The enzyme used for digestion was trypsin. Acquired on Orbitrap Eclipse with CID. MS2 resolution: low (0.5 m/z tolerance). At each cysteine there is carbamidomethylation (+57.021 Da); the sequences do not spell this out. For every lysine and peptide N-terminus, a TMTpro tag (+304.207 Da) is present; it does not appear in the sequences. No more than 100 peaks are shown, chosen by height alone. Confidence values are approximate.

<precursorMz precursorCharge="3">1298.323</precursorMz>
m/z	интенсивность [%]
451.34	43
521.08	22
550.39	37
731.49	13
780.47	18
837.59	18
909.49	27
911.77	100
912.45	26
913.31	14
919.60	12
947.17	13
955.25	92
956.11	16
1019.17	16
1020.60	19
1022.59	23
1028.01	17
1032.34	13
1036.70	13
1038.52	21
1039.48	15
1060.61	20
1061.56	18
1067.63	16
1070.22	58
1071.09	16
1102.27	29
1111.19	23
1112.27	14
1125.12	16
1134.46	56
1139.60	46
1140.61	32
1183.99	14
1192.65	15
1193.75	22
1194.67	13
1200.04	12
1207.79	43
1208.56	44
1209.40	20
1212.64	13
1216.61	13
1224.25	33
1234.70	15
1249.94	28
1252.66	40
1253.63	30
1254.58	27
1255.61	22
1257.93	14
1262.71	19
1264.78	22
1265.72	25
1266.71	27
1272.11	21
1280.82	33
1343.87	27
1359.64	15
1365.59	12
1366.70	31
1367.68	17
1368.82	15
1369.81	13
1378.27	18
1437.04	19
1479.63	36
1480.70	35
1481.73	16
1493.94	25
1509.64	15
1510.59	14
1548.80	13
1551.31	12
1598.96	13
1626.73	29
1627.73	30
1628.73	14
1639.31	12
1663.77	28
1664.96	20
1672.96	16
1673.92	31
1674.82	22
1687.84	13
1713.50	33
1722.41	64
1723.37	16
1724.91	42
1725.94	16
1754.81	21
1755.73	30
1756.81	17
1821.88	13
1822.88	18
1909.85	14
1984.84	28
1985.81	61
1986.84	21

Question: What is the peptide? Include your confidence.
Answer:
#1 ELAGTMDGEGTLFQTESPQSGSILTEETEVK (0.99)

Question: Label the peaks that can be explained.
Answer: [(451.34, "y1"), (550.39, "y2"), (780.47, "y4"), (909.49, "y5"), (1038.52, "y6"), (1139.60, "y7"), (1252.66, "y8"), (1724.91, "y13"), (1821.88, "y14"), (911.77, "y14^2"), (955.25, "y15^2"), (1070.22, "y17^2"), (1134.46, "y18^2"), (1207.79, "y19^2"), (1493.94, "y25^2"), (1673.92, "y29^2"), (1022.59, "b7"), (1208.56, "b9"), (1265.72, "b10"), (1366.70, "b11"), (1479.63, "b12"), (1626.73, "b13"), (1754.81, "b14"), (1984.84, "b16"), (1036.70, "b17^2"), (1192.65, "b20^2"), (1234.70, "y8-H2O"), (919.60, "b15-H2O^2"), (1039.48, "y6 M+1"), (1140.61, "y7 M+1"), (1209.40, "b9 M+1"), (1253.63, "y8 M+1"), (1367.68, "b11 M+1"), (1480.70, "b12 M+1"), (1627.73, "b13 M+1"), (1725.94, "y13 M+1"), (1822.88, "y14 M+1")]

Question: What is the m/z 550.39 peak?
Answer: m/z 550.39 is labelled y2, which refers to the last 2 residues (VK), charge 1+.

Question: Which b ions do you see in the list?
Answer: b7, b9, b10, b11, b12, b13, b14, b16, b17 and b20.

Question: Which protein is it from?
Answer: Pre-B-cell leukemia transcription factor-interacting protein 1 (PBXIP1, Q96AQ6), residues 51 to 81.

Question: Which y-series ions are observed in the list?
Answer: y1, y2, y4, y5, y6, y7, y8, y13, y14, y15, y17, y18, y19, y25 and y29.